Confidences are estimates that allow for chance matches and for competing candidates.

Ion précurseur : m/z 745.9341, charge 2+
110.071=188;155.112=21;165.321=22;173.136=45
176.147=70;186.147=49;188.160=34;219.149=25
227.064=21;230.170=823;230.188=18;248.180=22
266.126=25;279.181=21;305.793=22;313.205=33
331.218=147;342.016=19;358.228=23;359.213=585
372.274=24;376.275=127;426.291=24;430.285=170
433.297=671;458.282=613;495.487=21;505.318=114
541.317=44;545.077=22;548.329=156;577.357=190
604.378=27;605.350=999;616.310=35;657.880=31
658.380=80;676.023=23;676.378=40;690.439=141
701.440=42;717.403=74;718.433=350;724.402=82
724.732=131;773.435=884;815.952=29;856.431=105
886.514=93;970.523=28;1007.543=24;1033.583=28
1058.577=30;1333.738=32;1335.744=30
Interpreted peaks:
230.170,intact tag
331.218,a1
359.213,b1
376.275,y1
430.285,a2
433.297,y2
458.282,b2
548.329,y3
577.357,a3
605.350,b3
658.380,y4-H2O
676.378,y4
690.439,a4
718.433,b4
773.435,y5
886.514,y6
1033.583,y7
1058.577,b7
What it could be:
1) [TMT6plex]-EVFIPQDGK[TMT6plex] (0.99)
Modifications: a TMT 6/10/11-plex tag on the N-terminus and a TMT 6/10/11-plex tag on K9
Elemental formula: C63[13C]8H113N13[15N]2O19
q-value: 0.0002
Source protein: Cysteine--tRNA ligase, cytoplasmic (CARS1, P49589)
Protein positions: 40-48
Measured neutral mass: 1489.854 Da

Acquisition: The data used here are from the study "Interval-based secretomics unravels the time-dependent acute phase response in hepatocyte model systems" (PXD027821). Organism: Homo sapiens. Conditions of this sample: material: secretome (cell culture supernatant). The proteins were cleaved with trypsin. Tandem mass spectra were obtained on Q Exactive.